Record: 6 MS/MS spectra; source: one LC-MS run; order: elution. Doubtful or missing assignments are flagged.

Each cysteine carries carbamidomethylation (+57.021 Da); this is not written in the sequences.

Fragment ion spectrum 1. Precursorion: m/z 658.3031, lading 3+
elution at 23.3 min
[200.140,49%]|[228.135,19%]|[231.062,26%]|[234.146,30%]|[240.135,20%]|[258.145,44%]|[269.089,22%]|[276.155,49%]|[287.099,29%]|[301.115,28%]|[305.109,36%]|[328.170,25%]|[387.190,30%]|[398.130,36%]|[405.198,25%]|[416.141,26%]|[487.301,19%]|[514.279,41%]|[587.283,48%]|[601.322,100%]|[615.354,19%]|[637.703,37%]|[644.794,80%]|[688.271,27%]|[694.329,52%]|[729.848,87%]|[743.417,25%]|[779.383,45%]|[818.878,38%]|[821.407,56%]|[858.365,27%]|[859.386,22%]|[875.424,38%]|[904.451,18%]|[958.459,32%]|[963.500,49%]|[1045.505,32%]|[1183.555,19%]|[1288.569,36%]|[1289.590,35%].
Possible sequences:
#1 DN[Deamidated]GQVAVN[Deamidated]GASHGYPVEEK, 90%
#2 DNGQ[Deamidated]VAVN[Deamidated]GASHGYPVEEK, 5%
The fragments leave the site open.
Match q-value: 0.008
Fragment matches for the leading candidate: 276.155 (y2), 405.198 (y3), 601.322 (y5), 821.407 (y7), 958.459 (y8), 1045.505 (y9), 587.283 (y11 2+), 1288.569 (y12), 644.794 (y12 2+), 694.329 (y13 2+), 729.848 (y14 2+), 779.383 (y15 2+), 231.062 (b2), 416.141 (b4), 258.145 (y2-H2O), 387.190 (y3-H2O), 398.130 (b4-H2O), 200.140 (QV-CO internal), 228.135 (QV internal), 301.115 (N[Deamidated]GQ internal)

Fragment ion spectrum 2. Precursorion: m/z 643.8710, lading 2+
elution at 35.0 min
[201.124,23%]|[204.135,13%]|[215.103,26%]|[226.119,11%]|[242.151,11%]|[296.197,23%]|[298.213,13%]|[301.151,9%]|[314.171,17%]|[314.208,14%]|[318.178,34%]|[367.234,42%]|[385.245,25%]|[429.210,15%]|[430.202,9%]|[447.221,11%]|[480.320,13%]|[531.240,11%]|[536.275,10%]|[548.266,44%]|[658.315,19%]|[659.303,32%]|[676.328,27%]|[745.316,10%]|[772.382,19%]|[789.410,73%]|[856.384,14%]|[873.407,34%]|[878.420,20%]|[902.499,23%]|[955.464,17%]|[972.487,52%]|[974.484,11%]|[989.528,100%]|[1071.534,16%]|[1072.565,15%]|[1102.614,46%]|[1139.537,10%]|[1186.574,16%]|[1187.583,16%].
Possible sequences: none found

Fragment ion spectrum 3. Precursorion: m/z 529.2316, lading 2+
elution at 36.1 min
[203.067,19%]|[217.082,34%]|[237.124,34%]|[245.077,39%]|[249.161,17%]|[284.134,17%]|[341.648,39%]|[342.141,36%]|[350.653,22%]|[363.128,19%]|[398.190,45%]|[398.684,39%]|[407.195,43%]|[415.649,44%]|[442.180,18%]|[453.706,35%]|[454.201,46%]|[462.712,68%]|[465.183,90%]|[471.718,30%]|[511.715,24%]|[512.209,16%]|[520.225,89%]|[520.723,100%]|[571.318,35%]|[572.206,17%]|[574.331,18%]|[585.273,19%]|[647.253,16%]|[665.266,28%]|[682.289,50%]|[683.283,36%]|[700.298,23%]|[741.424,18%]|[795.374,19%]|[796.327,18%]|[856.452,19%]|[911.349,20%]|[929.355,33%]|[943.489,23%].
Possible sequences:
#1 DELDFPGVK, carrying a calcium ion in place of two protons (+37.947 Da) at an undetermined site, 90%
Fragment matches: 700.298 (y6), 350.653 (y6 2+), 407.195 (y7 2+), 471.718 (y8 2+), 245.077 (b2), 911.349 (b8), 682.289 (y6-H2O), 341.648 (y6-H2O 2+), 342.141 (y6-NH3 2+), 795.374 (y7-H2O), 398.190 (y7-H2O 2+), 398.684 (y7-NH3 2+), 462.712 (y8-H2O 2+), 217.082 (a2), 520.225 (prec-H2O 2+), 520.723 (prec-H2O 2+ M+1)

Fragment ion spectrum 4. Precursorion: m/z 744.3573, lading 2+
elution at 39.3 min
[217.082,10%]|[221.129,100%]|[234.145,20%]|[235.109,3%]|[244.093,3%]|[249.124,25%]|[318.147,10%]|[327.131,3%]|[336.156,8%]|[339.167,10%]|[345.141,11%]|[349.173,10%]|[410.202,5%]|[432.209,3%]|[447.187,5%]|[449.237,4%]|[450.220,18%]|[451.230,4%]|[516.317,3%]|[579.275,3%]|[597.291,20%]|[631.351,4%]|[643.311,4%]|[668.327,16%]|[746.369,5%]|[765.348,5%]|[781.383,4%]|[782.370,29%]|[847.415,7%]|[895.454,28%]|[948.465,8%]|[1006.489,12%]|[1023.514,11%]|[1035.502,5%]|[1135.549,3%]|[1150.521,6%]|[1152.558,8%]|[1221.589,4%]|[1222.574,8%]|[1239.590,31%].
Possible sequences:
#1 TFSEQLNAFTN[Deamidated]SK, 99%
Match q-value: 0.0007
Fragment matches: 234.145 (y2), 349.173 (y3), 450.220 (y4), 597.291 (y5), 668.327 (y6), 782.370 (y7), 895.454 (y8), 1023.514 (y9), 1152.558 (y10), 1239.590 (y11), 249.124 (b2), 336.156 (b3), 432.209 (y4-H2O), 579.275 (y5-H2O), 765.348 (y7-NH3), 1006.489 (y9-NH3), 318.147 (b3-H2O), 447.187 (b4-H2O), 221.129 (a2), 217.082 (SE internal), 235.109 (FS internal), 327.131 (SEQ-H2O internal), 345.141 (SEQ internal)

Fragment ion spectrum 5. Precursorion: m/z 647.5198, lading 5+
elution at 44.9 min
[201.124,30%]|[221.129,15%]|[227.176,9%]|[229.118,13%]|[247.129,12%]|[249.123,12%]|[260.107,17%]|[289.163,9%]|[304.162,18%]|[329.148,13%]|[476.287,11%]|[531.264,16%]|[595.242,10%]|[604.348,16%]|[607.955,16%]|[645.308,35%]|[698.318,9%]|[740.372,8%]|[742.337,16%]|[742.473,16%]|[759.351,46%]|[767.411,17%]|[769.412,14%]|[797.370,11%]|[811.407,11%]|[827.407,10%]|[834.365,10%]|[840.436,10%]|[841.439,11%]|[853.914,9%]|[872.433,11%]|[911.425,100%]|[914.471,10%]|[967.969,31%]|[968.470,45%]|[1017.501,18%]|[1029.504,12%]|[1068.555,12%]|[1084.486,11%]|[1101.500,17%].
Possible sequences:
#1 LKGHFEN[Deamidated]GETIHNDLDIVVGGDLNNNQNR, 80%
Fragment matches: 289.163 (y2), 531.264 (y4), 645.308 (y5), 759.351 (y6), 872.433 (y7), 1101.500 (y10), 827.407 (b7), 797.370 (b14 2+), 853.914 (b15 2+), 911.425 (b16 2+), 607.955 (b16 3+), 967.969 (b17 2+), 1017.501 (b18 2+), 1084.486 (y10-NH3), 201.124 (DL-CO internal), 229.118 (DL internal), 329.148 (VGGD internal), 968.470 (b17 2+ M+1)

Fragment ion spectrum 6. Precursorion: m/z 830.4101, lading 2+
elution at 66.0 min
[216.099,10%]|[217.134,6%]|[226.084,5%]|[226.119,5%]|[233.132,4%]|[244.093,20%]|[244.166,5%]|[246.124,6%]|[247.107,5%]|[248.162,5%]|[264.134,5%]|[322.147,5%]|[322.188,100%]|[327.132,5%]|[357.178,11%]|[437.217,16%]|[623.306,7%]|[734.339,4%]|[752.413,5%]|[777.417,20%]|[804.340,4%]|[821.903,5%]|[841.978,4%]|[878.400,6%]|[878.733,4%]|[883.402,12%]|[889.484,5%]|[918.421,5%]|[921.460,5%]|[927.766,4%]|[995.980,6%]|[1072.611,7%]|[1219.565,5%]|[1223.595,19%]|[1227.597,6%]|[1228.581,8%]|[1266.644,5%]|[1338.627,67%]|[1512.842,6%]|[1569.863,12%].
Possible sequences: not identified

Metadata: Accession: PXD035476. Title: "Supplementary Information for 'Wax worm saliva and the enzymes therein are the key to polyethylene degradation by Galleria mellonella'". The sample is from Galleria mellonella. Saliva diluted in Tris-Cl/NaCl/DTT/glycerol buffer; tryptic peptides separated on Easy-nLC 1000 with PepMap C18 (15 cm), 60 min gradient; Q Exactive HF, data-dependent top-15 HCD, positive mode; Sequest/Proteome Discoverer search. Enzymatic digestion was performed using trypsin. Mass spectrometer used: Q Exactive HF.